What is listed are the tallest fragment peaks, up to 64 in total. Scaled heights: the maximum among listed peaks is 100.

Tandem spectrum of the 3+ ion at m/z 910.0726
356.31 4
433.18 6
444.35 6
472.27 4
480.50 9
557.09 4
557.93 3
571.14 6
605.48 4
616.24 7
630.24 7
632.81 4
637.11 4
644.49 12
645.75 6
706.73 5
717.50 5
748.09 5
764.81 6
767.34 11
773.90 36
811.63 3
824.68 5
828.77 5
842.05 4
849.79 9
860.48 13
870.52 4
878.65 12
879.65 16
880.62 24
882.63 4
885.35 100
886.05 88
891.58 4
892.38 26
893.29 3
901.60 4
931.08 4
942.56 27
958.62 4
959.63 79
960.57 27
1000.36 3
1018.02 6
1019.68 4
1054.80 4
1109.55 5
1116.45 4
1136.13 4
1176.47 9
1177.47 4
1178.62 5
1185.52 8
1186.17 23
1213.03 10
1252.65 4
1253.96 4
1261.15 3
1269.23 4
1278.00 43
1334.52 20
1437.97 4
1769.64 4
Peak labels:
959.63 → y8
480.50 → y8(2+)
828.77 → b15(2+)
1769.64 → b16 +I
885.35 → b16(2+)
1136.13 → b20(2+)
1185.52 → b21(2+) +V
1278.00 → b23(2+) +AI
942.56 → y8-17
1176.47 → b21-18(2+)
767.34 → a7
960.57 → y8 isotope
First choice: HAETEINEEGESESNIPEDC[+57.0215]VAIR
Confidence: highly likely, 90%
Other candidates: none found
Modifications: carbamidomethylation on C20
Molecular formula: C110H174N32O47S
Monoisotopic mass: 2727.1930 Da
Precursor error: +1.1 ppm
Bond coverage: 5 of 23
Precursor neutral mass: 2727.196 Da
Residues whose order the peaks leave open: H1-N15, P17-C20, A22-I23

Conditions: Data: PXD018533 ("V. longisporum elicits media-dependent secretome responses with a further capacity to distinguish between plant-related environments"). The origin of the sample is Verticillium longisporum. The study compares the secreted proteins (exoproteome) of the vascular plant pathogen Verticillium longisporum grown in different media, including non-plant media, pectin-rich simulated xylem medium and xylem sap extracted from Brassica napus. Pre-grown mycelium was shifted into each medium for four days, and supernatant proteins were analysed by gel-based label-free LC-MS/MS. Supernatant proteins precipitated with TCA/acetone, separated by 12% SDS-PAGE, lanes cut into ten slices, in-gel trypsin digestion; C18 PepMap nano-LC with LTQ Velos Pro MS/MS; Proteome Discoverer Sequest/Mascot search, spectral counting. The digestion used trypsin. The instrument was LTQ Orbitrap Velos, and the fragmentation method was CID. Fragment m/z values are accurate only to about 0.5.